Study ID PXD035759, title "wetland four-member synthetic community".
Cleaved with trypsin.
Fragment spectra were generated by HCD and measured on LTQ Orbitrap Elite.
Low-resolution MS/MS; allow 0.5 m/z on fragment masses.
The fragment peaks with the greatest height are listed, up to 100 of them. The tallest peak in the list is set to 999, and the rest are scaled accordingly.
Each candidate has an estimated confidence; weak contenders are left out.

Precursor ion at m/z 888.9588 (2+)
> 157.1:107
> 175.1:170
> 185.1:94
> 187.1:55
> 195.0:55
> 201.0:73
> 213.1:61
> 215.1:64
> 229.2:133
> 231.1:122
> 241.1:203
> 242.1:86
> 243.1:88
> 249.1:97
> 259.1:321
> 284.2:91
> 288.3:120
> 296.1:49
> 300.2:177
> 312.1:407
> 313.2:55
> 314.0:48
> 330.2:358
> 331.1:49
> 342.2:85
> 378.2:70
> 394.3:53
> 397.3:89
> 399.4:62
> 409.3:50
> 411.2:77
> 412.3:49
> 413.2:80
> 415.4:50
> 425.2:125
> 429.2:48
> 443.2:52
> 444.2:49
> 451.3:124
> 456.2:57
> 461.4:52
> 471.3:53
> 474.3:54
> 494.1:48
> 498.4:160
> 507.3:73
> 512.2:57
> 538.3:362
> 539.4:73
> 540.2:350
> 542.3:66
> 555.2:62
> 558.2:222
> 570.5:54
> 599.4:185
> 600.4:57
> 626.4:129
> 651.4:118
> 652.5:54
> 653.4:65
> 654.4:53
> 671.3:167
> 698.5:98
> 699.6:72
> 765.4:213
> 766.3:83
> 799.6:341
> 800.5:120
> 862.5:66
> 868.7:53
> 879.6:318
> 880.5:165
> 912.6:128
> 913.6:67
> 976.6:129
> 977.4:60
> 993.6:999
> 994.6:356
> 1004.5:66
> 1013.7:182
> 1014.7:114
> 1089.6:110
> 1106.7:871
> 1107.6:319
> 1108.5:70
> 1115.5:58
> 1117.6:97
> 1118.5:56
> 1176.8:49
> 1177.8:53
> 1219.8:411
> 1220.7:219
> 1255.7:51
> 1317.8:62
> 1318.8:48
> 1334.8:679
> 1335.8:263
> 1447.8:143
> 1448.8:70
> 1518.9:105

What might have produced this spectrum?
EEALDLLNNNISYLR
Probability correct: 99%

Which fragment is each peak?
y1-H2O	157.1
y1	175.1
a2	231.1
b2-H2O	241.1
b2	259.1
y2	288.3
b3-H2O	312.1
b3	330.2
a4	415.4
b4-H2O	425.2
b4	443.2
y3	451.3
y4	538.3
y4 iso1	539.4
b5-H2O	540.2
b5	558.2
y5	651.4
y5 iso1	652.5
b6-H2O	653.4
b6	671.3
y6	765.4
y6 iso1	766.3
y7-NH3	862.5
y7	879.6
y8-NH3	976.6
y8-NH3 iso1	977.4
y8	993.6
y8 iso1	994.6
y9-NH3	1089.6
y9	1106.7
y9 iso1	1107.6
y10	1219.8
y10 iso1	1220.7
y11-NH3	1317.8
y11-NH3 iso1	1318.8
y11	1334.8
y11 iso1	1335.8
y12	1447.8
y12 iso1	1448.8
y13	1518.9

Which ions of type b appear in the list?
b2, b3, b4, b5 and b6.

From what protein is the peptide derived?
Methyl-accepting chemotaxis sensory transducer (Ccel_1383, B8I1D9, Ruminiclostridium cellulolyticum), residues 142 to 156.